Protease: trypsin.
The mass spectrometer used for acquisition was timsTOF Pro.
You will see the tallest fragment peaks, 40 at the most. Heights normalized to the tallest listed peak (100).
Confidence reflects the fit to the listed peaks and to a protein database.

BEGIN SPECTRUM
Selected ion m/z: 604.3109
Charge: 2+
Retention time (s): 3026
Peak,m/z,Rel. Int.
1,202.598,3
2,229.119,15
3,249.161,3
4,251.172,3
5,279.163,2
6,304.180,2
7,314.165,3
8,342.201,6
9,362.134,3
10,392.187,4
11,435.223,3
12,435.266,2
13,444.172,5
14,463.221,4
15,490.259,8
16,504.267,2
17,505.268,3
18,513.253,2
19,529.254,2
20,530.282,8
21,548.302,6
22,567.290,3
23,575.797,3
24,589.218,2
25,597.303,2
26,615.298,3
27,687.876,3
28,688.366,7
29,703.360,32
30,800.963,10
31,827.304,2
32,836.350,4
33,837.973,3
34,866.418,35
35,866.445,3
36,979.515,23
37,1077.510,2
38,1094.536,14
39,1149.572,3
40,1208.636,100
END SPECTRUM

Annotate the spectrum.
  229.12 b2
  342.20 b3
  444.17 internal-AQDE
  463.22 internal-DLYA
  490.26 y8++
  504.27 y4
  505.27 b4
  615.30 y5-NH3
  703.36 y6
  866.42 y7
  979.52 y8
  1077.51 y9-NH3
  1094.54 y9

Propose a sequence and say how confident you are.
LDLYAQDEIK - 99%

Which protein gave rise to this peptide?
TonB-dependent transporter Oar-like beta-barrel domain-containing protein (Fjoh_3841, A5FD66), residues 583 to 592.

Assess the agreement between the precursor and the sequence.
That is an error of -4.9 ppm, since the calculated m/z is 604.3139.

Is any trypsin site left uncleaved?
No.